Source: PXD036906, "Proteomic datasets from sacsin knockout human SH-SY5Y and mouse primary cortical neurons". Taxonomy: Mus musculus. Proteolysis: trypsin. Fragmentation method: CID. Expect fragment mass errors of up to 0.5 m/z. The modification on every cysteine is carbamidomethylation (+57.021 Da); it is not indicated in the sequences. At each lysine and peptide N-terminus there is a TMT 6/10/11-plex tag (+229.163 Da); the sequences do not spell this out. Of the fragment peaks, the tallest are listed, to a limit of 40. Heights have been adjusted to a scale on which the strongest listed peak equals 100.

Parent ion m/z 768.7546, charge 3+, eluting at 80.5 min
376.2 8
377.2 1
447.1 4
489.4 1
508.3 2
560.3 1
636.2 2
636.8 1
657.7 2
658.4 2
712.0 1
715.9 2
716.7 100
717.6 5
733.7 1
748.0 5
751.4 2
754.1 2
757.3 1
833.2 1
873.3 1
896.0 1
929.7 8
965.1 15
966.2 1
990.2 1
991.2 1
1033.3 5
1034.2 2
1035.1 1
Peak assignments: 965.1 b17^2+; 929.7 b16^2+; 376.2 y1; 1033.3 b8; 447.1 y2; 657.7 b11^2+; 1034.2 b8 iso1; 377.2 y1 iso1
Leading candidate: AFGQEASLPLAGEEDLAK (highly likely)
Precursor error: +0.2 ppm; Explained intensity: 26%; Backbone bonds with an ion: 4 of 17; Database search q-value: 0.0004; Species: Mus musculus